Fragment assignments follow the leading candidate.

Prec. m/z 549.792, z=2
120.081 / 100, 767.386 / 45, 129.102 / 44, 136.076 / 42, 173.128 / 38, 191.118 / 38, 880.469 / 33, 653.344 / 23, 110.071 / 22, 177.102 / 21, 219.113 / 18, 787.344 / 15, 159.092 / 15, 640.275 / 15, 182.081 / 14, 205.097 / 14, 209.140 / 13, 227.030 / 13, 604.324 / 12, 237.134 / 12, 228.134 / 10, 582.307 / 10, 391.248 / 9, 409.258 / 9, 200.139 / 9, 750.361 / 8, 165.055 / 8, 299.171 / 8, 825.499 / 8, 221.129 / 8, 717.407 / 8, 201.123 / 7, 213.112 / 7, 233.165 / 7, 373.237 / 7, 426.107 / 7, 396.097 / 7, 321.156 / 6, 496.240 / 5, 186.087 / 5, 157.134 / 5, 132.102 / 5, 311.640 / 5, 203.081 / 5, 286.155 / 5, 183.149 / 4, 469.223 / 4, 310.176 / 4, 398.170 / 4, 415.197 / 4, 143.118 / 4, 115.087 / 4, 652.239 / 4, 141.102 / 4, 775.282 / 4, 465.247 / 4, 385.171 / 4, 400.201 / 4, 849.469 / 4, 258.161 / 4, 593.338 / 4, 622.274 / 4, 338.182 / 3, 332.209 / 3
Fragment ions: {"120.081": "Imm-F", "136.076": "Imm-Y", "182.081": "y1", "186.087": "int. NA", "191.118": "a2", "200.139": "int. LN-28", "219.113": "b2", "228.134": "int. LN", "299.171": "int. LNA", "321.156": "y2-17", "338.182": "y2", "469.223": "y3", "582.307": "y4", "653.344": "y5", "750.361": "y6-17", "767.386": "y6", "880.469": "y7"}
Sequence: AFLNAIMRY (secure, 99%)
Modifications: none | Molecular formula: C51H79N13O12S | Bond coverage: 7 of 8 | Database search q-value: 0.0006 | From protein: Chromodomain-helicase-DNA-binding protein 4 (CHD4, Q14839) | Measured neutral mass: 1097.569 Da | Residues the ladder does not order: A1-F2

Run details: The sample material stems from Homo sapiens. Which protease was used? None; the peptides were measured undigested. The spectra were recorded on orbitrap.